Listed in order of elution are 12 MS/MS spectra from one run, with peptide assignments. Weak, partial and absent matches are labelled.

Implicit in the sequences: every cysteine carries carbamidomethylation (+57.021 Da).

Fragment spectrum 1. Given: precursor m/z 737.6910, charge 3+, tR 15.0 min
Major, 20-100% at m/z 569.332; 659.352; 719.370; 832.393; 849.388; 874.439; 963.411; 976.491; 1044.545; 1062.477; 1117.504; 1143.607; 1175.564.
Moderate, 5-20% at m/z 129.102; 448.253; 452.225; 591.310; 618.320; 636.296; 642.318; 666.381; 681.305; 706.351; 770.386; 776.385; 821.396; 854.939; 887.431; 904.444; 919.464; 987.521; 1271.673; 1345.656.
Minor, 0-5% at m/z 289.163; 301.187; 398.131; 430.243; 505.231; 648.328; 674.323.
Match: GSSSNANAHNQVGLSQPNFGPK
Match confidence: 0.90
Explained intensity: 42%
Bonds covered: 8 of 21
Observed mass: 2210.051 Da
Order not fixed by the main ion series: G1-N10, S15-Q16, P17-N18, G20-K22
Fragment matches: 301.187 (y(3)), 448.253 (y(4)), 659.352 (y(6)), 874.439 (y(8)), 987.521 (y(9)), 1044.545 (y(10)), 1143.607 (y(11)), 1271.673 (y(12)), 129.102 (y(1)-H2O), 430.243 (y(4)-H2O), 642.318 (y(6)-NH3), 770.386 (y(7)-NH3)

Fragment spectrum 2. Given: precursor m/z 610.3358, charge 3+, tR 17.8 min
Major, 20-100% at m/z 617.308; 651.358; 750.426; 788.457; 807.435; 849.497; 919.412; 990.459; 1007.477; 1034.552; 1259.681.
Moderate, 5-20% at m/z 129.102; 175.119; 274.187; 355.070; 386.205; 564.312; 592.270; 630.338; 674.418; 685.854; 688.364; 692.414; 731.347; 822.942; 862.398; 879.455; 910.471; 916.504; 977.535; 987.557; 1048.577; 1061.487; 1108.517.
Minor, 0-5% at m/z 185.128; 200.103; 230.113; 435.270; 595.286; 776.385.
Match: LAAGKEPQNIDKEFLR
Match confidence: 0.99
Explained intensity: 34%
Bonds covered: 8 of 15
Source protein: Phosphoribosylaminoimidazole-succinocarboxamide synthase, chloroplastic (PPAR00522_LOCUS7630, A0A7S0UT39)
Residues: 288-303
Observed mass: 1827.986 Da
Order not fixed by the main ion series: L1-A2, A3-E6, P7-Q8, N9-I10, F14-L15
Fragment matches: 175.119 (y(1)), 435.270 (y(3)), 564.312 (y(4)), 692.414 (y(5)), 807.435 (y(6)), 1034.552 (y(8)), 1259.681 (y(10)), 630.338 (y(10)²⁺), 822.942 (y(14)²⁺), 185.128 (b(2)), 685.854 (y(11)-H2O²⁺), 200.103 (int(AAG)), 386.205 (int(AGKE))

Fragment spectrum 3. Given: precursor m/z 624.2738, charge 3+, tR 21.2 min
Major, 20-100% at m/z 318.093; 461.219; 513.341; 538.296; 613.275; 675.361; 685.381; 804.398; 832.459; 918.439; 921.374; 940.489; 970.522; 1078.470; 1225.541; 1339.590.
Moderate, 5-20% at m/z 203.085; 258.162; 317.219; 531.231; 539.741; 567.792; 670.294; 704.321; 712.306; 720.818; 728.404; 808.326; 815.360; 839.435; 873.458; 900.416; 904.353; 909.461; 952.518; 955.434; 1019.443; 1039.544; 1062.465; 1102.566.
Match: SDDLTNFCNEHTYVR
Match confidence: 0.99
Explained intensity: 39%
Bonds covered: 9 of 14
Source protein: CRAL-TRIO domain-containing protein (PPAR00522_LOCUS22163, A0A7S0VLS0)
Residues: 30-44
Observed mass: 1869.800 Da
Order not fixed by the main ion series: S1-D3, T12-R15
Fragment matches: 538.296 (y(4)), 675.361 (y(5)), 804.398 (y(6)), 918.439 (y(7)), 1078.470 (y(8)), 539.741 (y(8)²⁺), 1225.541 (y(9)), 613.275 (y(9)²⁺), 1339.590 (y(10)), 670.294 (y(10)²⁺), 720.818 (y(11)²⁺), 318.093 (b(3)), 531.231 (y(8)-NH3²⁺), 712.306 (y(11)-NH3²⁺)

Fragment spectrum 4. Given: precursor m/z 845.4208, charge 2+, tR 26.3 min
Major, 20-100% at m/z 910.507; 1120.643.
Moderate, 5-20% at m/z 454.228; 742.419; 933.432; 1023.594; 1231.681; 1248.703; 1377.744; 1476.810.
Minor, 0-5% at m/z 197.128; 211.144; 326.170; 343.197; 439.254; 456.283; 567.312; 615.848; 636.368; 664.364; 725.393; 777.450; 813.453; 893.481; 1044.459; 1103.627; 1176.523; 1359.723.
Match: LSSLIDQPCVDSEVK
Match confidence: 0.60
Observed mass: 1688.827 Da
Fragment matches: 933.432 (y(8)), 1176.523 (y(10)), 1044.459 (y(9)-NH3)

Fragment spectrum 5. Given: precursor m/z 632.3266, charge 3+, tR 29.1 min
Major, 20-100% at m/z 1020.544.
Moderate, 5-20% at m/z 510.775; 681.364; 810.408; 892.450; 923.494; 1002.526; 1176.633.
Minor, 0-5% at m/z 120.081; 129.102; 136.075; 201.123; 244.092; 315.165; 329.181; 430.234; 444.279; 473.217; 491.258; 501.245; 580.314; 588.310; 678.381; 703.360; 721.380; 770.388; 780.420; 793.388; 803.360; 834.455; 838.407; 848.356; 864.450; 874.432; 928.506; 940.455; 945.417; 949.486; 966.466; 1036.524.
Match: AGDIGFSAGVPLETYNRK
Match confidence: 0.90
Explained intensity: 71%
Bonds covered: 7 of 17
Source protein: NADH dehydrogenase [ubiquinone] iron-sulfur protein 4, mitochondrial (PPAR00522_LOCUS16427, A0A7S0VGQ2)
Residues: 48-65
Observed mass: 1893.958 Da
Order not fixed by the main ion series: A1-D3, I4-A8, G9-V10, Y15-K18
Fragment matches: 580.314 (y(4)), 681.364 (y(5)), 810.408 (y(6)), 923.494 (y(7)), 1020.544 (y(8)), 510.775 (y(8)²⁺), 1176.633 (y(10)), 244.092 (b(3)), 129.102 (y(1)-H2O), 793.388 (y(6)-NH3), 1002.526 (y(8)-H2O), 315.165 (int(SAGV)), 120.081 (imm(F)), 136.075 (imm(Y))

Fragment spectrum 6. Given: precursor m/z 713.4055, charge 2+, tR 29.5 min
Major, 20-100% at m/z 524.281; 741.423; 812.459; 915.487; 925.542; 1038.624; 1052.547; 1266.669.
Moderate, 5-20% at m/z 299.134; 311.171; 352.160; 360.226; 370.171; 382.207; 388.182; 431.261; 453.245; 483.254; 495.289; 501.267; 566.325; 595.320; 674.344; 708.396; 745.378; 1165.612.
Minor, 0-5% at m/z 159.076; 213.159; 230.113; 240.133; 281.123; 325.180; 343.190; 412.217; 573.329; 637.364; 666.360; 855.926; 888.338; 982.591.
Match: SAASAILAPAAAAAAAK
Match confidence: 0.99
Explained intensity: 66%
Bonds covered: 9 of 16
Source protein: 3-hydroxyacyl-CoA dehydrogenase (PPAR00522_LOCUS4198, A0A7S0UTE4)
Residues: 613-629
Observed mass: 1424.796 Da
Order not fixed by the main ion series: S1-A2, S4-A5, P9-A10, A14-K17
Fragment matches: 360.226 (y(4)), 431.261 (y(5)), 573.329 (y(7)), 741.423 (y(9)), 812.459 (y(10)), 925.542 (y(11)), 1038.624 (y(12)), 159.076 (b(2)), 230.113 (b(3)), 388.182 (b(5)), 501.267 (b(6)), 299.134 (b(4)-H2O), 370.171 (b(5)-H2O), 483.254 (b(6)-H2O), 240.133 (int(APA)), 311.171 (int(APAA)), 382.207 (int(PAAAA)), 453.245 (int(PAAAAA))

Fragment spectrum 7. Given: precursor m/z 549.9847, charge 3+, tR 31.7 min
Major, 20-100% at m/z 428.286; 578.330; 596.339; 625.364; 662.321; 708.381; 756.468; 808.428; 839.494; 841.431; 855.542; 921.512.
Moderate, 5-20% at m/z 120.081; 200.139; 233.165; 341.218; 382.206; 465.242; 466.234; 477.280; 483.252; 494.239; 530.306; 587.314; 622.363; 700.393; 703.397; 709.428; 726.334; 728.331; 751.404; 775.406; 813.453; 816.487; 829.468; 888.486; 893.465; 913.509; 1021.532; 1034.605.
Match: QATVTLLLGEGHPAIK
Match confidence: 0.90
Explained intensity: 38%
Bonds covered: 6 of 15
Source protein: Aspartate aminotransferase (PPAR00522_LOCUS18601, A0A7S0YPE3)
Residues: 123-138
Observed mass: 1646.932 Da
Order not fixed by the main ion series: Q1-L6, G11-H12, P13-K16
Fragment matches: 428.286 (y(4)), 622.363 (y(6)), 751.404 (y(7)), 808.428 (y(8)), 921.512 (y(9)), 1034.605 (y(10)), 382.206 (b(4)-H2O), 483.252 (b(5)-H2O), 596.339 (b(6)-H2O), 709.428 (b(7)-H2O)

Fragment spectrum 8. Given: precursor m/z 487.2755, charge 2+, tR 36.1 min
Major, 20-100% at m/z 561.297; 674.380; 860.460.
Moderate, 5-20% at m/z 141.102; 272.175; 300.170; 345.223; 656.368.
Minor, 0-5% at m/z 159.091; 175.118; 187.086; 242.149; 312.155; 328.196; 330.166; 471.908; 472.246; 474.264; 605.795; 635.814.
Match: LWLSEIGR
Match confidence: 0.99
Explained intensity: 93%
Bonds covered: 6 of 7
Source protein: Uncharacterized protein (PPAR00522_LOCUS4648, A0A7S0UPC8)
Residues: 101-108
Observed mass: 972.536 Da
Order not fixed by the main ion series: I6-G7
Fragment matches: 175.118 (y(1)), 345.223 (y(3)), 474.264 (y(4)), 561.297 (y(5)), 674.380 (y(6)), 860.460 (y(7)), 300.170 (b(2)), 328.196 (y(3)-NH3), 656.368 (y(6)-H2O), 272.175 (a(2)), 312.155 (int(LSE-H2O)), 330.166 (int(LSE)), 159.091 (imm(W))

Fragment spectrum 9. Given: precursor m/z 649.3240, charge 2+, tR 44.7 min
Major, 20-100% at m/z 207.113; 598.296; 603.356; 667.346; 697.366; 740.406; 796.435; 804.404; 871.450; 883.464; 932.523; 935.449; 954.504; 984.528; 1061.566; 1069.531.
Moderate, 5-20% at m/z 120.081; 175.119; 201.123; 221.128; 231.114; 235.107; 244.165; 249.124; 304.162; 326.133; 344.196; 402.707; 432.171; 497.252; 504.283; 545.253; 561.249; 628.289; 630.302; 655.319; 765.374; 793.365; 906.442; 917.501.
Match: EVDASVVEFFR
Match confidence: 0.99
Explained intensity: 39%
Bonds covered: 7 of 10
Source protein: RNA helicase (PPAR00522_LOCUS5932, A0A7S0UVH6)
Residues: 496-506
Observed mass: 1296.633 Da
Order not fixed by the main ion series: E1-V2, E8-F10
Fragment matches: 175.119 (y(1)), 598.296 (y(4)), 697.366 (y(5)), 796.435 (y(6)), 883.464 (y(7)), 954.504 (y(8)), 1069.531 (y(9)), 326.133 (b(3)-H2O), 201.123 (a(2)), 120.081 (imm(F))

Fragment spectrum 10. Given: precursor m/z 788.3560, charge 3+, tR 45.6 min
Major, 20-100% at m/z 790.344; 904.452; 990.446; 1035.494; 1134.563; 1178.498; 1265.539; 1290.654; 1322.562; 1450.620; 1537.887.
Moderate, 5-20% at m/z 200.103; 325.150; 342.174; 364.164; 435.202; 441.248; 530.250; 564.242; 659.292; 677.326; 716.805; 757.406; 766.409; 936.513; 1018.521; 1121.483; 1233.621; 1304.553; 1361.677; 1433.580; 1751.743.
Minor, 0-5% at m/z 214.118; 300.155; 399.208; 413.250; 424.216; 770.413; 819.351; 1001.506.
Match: AQADLIDWQGSGMSIMEMSHR
Match confidence: 0.99
Explained intensity: 41%
Bonds covered: 10 of 20
Source protein: Phosphoserine aminotransferase (PPAR00522_LOCUS22059, A0A7S0VRF6)
Residues: 56-76
Observed mass: 2362.046 Da
Order not fixed by the main ion series: A1-Q2, A3-W8, S14-M16, S19-R21
Fragment matches: 399.208 (y(3)), 530.250 (y(4)), 659.292 (y(5)), 990.446 (y(8)), 1121.483 (y(9)), 1178.498 (y(10)), 1265.539 (y(11)), 1322.562 (y(12)), 1450.620 (y(13)), 200.103 (b(2)), 1304.553 (y(12)-H2O), 1433.580 (y(13)-NH3), 716.805 (y(13)-H2O²⁺), 300.155 (int(ADL))
Probable co-eluting peptide: VNAGVVMNLIEACGK (2+), giving 214.118 (b(2)), 342.174 (b(4)), 364.164 (y(3)), 435.202 (y(4)), 441.248 (b(5)), 564.242 (y(5)), 677.326 (y(6)), 904.452 (y(8)), 1035.494 (y(9)), 1134.563 (y(10)), 1290.654 (y(12))

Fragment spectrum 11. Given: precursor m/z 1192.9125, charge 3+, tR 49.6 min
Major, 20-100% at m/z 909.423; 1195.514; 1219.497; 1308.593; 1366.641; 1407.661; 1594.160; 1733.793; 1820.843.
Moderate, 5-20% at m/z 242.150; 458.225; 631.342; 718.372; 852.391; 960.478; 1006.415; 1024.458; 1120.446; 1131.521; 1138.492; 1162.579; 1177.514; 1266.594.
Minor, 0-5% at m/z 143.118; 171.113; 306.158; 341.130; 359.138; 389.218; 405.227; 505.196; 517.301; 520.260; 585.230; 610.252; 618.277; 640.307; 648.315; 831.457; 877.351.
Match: GIAFPTCVSINGVVGHFSPTEEDTTELSNGDVVK
Match confidence: 0.90
Explained intensity: 18%
Bonds covered: 9 of 33
Source protein: Peptidase M24 domain-containing protein (PPAR00522_LOCUS16240, A0A7S0V915)
Residues: 75-108
Observed mass: 3575.716 Da
Order not fixed by the main ion series: G1-I2, P5-F17, P19-E26, G30-K34
Fragment matches: 517.301 (y(5)), 631.342 (y(6)), 718.372 (y(7)), 831.457 (y(8)), 1733.793 (y(16)), 1820.843 (y(17)), 171.113 (b(2)), 242.150 (b(3)), 389.218 (b(4)), 143.118 (a(2))

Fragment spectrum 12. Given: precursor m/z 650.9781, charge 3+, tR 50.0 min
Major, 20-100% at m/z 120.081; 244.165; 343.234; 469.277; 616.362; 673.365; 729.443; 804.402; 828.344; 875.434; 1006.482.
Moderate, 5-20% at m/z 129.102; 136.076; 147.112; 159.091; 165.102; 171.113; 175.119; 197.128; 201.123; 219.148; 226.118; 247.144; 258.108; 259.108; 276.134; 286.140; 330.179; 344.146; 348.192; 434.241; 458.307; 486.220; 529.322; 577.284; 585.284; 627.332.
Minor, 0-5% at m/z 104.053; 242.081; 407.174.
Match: AADLDVCTVMAMGFPQPK
Match confidence: 0.99
Explained intensity: 66%
Bonds covered: 10 of 17
Source protein: 3-hydroxyacyl-CoA dehydrogenase (PPAR00522_LOCUS4198, A0A7S0UTE4)
Residues: 659-676
Observed mass: 1949.912 Da
Order not fixed by the main ion series: A1-D3, L4-D5, C7-V9, G13-F14, P15-Q16
Fragment matches: 147.112 (y(1)), 244.165 (y(2)), 469.277 (y(4)), 673.365 (y(6)), 804.402 (y(7)), 875.434 (y(8)), 1006.482 (y(9)), 258.108 (b(3)), 486.220 (b(5)), 585.284 (b(6)), 129.102 (y(1)-H2O), 828.344 (b(8)-H2O), 201.123 (int(TV)), 226.118 (int(PQ)), 344.146 (int(DLD)), 407.174 (int(AMGF)), 104.053 (imm(M)), 120.081 (imm(F))

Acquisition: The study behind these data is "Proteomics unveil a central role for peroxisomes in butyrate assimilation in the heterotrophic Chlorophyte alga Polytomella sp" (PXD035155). Source species: Polytomella sp. SAG 198.80. Sample details: strain: SAG 198.80; material: cells; medium: HBP medium with butyrate (1 gC/L); time: exponential growth phase. Cleaved with trypsin. Run on Q Exactive HF.